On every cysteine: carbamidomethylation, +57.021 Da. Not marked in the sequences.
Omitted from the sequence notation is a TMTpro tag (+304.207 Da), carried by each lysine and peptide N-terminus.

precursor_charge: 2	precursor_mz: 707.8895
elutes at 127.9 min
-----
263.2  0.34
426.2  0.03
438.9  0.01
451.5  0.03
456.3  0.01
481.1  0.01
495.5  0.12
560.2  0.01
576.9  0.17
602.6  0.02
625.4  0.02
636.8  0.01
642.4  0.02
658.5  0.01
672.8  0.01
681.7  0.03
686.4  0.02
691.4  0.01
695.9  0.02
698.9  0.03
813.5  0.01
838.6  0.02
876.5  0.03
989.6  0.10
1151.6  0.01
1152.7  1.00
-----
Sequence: VVVCNLYPF - 0.99
Theoretical neutral mass: 1413.7651 Da
Precursor error: -0.5 ppm
Matched intensity: 74%
From protein: Bifunctional purine biosynthesis protein ATIC (Atic, Q9CWJ9)
Location: 98-106
Taxon: Mus musculus
Observed mass: 1413.764 Da
Stretches of unproven order: V1-V3, C4-N5, P8-F9
Ion assignments:
-----
263.2  0.34 <y2>
426.2  0.03 <y3>
438.9  0.01 <unassigned>
451.5  0.03 <unassigned>
456.3  0.01 <unassigned>
481.1  0.01 <unassigned>
495.5  0.12 <unassigned>
560.2  0.01 <unassigned>
576.9  0.17 <unassigned>
602.6  0.02 <b3>
625.4  0.02 <unassigned>
636.8  0.01 <unassigned>
642.4  0.02 <unassigned>
658.5  0.01 <unassigned>
672.8  0.01 <unassigned>
681.7  0.03 <unassigned>
686.4  0.02 <unassigned>
691.4  0.01 <unassigned>
695.9  0.02 <unassigned>
698.9  0.03 <precursor-H2O++>
813.5  0.01 <unassigned>
838.6  0.02 <unassigned>
876.5  0.03 <b5>
989.6  0.10 <b6>
1151.6  0.01 <unassigned>
1152.7  1.00 <b7>
-----

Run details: The sample was obtained from Mus musculus. Conditions of this sample: material: retina; mixed conditions: nine mouse strains at 4, 12 and 18 months, both sexes, plus pooled carrier channel. The proteins underwent trypsin digestion. The measurements used Orbitrap Eclipse as the mass spectrometer and CID for fragmentation. Low-resolution MS/MS; allow 0.5 m/z on fragment masses.